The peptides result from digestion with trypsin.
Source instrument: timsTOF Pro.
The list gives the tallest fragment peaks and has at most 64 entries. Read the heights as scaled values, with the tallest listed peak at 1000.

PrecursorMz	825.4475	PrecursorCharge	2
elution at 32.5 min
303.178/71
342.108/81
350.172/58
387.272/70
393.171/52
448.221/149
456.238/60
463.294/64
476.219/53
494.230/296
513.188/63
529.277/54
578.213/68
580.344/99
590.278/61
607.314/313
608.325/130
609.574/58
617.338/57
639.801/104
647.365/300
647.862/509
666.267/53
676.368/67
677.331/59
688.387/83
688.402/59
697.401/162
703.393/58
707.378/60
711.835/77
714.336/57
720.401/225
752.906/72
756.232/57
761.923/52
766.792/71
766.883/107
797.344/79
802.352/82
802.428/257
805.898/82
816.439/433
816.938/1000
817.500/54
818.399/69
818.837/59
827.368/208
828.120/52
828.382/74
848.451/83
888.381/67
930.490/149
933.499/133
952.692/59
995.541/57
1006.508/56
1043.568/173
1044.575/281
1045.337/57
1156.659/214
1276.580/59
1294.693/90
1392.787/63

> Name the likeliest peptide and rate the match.
EQVHLIQNAIIESR
Certainty: 0.99

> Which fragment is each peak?
y6 688.402 | y7 +N 802.428 | y8 +Q 930.490 | y9 +I 1043.568 | y10 +L 1156.659 | y11^2+ +H 647.365 | y12 +V 1392.787 | b4 494.230 | b5 +L 607.314 | b6 +I 720.401 | b7 +Q 848.451 | y12-NH3^2+ 688.387 | b4-H2O 476.219 | b5-NH3 590.278 | prec-H2O^2+ 816.439 | prec-NH3^2+ 816.938

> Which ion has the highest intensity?
m/z 816.938 = prec-NH3^2+; the whole peptide after loss of ammonia.

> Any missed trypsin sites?
Missed sites: 0.